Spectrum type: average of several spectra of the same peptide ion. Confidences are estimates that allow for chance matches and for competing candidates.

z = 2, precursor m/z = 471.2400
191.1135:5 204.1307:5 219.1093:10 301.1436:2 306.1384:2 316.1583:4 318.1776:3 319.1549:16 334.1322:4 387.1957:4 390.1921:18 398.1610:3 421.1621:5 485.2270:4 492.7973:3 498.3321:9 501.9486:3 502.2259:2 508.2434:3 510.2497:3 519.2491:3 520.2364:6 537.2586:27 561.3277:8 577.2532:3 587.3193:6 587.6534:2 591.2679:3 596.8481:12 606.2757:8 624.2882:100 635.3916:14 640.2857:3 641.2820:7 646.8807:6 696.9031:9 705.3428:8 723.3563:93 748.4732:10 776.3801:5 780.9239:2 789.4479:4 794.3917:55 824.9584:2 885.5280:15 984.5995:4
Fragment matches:
* 191.1135 = a2
* 204.1307 = y2
* 219.1093 = b2
* 301.1436 = y3-18
* 306.1384 = internal SFA
* 318.1776 = b3
* 319.1549 = y3
* 334.1322 = internal FAD
* 387.1957 = b4-18
* 390.1921 = y4
* 421.1621 = internal SFAD
* 519.2491 = y5-18
* 520.2364 = y5-17
* 537.2586 = y5
* 606.2757 = y6-18
* 624.2882 = y6
* 705.3428 = y7-18
* 723.3563 = y7
* 776.3801 = y8-18
* 794.3917 = y8
Shortlist:
- FAVSFADGK | 99%
PTMs: none
Formula: C44H64N10O13
Explained intensity: 72%
Backbone bonds with an ion: 7 of 8
Stretches of unproven order: G8-K9

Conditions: Taxonomy: Zea mays. Which fragmentation method? CID.